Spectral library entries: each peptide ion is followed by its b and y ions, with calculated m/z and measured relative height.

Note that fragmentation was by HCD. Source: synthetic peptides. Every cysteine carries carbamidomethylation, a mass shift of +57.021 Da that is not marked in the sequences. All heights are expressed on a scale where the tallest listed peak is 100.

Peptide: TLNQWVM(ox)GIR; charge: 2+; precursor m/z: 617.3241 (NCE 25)
"175.1190","32" [y1];
"215.1390","66" [b2];
"288.2030","3" [y2];
"329.1819","19" [b3];
"345.2245","33" [y3];
"453.2367","6" [y7++];
"457.2405","24" [b4];
"492.2599","44" [y4];
"510.2582","92" [y8++];
"566.8002","11" [y9++];
"591.3283","83" [y5];
"643.3198","15" [b5];
"742.3882","5" [b6];
"777.4076","100" [y6];
"889.4236","4" [b7];
"905.4662","46" [y7];
"946.4451","1" [b8];
"1019.5091","94" [y8];
"1059.5292","5" [b9];
"1132.5931","1" [y9]

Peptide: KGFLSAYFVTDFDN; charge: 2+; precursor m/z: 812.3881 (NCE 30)
"133.0608","66" [y1];
"248.0877","89" [y2];
"395.1561","31" [y3];
"446.2762","27" [b4];
"457.7422","5" [b8++];
"510.1831","8" [y4];
"533.3082","11" [b5];
"557.8002","7" [b10++];
"604.3453","27" [b6];
"611.2308","17" [y5];
"710.2991","5" [y6];
"767.4086","83" [b7];
"914.4771","100" [b8];
"1013.5455","80" [b9];
"1114.5931","20" [b10];
"1229.6201","52" [b11];
"1376.6885","14" [b12];
"1491.7155","9" [b13]

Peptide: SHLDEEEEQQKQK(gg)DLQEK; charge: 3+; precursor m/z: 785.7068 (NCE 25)
"147.1128","4" [y1];
"225.0982","52" [b2];
"276.1554","4" [y2];
"338.1823","16" [b3];
"453.2092","3" [b4];
"517.2980","7" [y4];
"565.8118","4" [y8++];
"582.2518","6" [b5];
"632.3250","5" [y5];
"758.3917","6" [y11++];
"822.9130","7" [y12++];
"840.3370","4" [b7];
"874.4629","5" [y6];
"887.4343","7" [y13++];
"919.9112","10" [b14++];
"951.9556","14" [y14++];
"969.3796","4" [b8];
"976.4532","4" [b15++];
"1002.5214","8" [y7];
"1009.4691","52" [y15++];
"1040.4825","7" [b16++];
"1066.0111","100" [y16++];
"1105.0038","6" [b17++];
"1353.5917","4" [b11]

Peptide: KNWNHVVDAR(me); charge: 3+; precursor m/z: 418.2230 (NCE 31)
"189.1346","9" [y1];
"243.1452","3" [b2];
"260.1717","100" [y2];
"340.6668","14" [b5++];
"355.7008","9" [y6++];
"375.1987","19" [y3];
"390.2010","2" [b6++];
"412.7223","5" [y7++];
"474.2671","46" [y4];
"497.2487","7" [b8++];
"505.7620","3" [y8++];
"543.2674","4" [b4];
"562.7834","8" [y9++];
"573.3355","26" [y5];
"680.3263","17" [b5];
"710.3944","11" [y6];
"824.4373","9" [y7]

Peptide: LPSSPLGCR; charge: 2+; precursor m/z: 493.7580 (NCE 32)
"175.1190","3" [y1];
"211.1441","16" [b2];
"298.1761","5" [b3];
"301.6576","19" [y5++];
"345.1736","7" [y6++];
"385.2082","5" [b4];
"392.1711","11" [y3];
"437.2160","100" [y8++];
"482.2609","1" [b5];
"505.2551","9" [y4];
"602.3079","71" [y5];
"689.3399","41" [y6];
"776.3719","90" [y7];
"873.4247","26" [y8]

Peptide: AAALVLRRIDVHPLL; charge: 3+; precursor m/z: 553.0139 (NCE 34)
"143.0815","2" [b2];
"214.1186","1" [b3];
"245.1860","3" [y2];
"342.2387","7" [y3];
"426.2823","1" [b8++];
"540.3378","26" [b10++];
"589.8720","12" [b11++];
"658.4015","100" [b12++];
"757.9801","2" [y13++];
"763.4699","1" [b14++]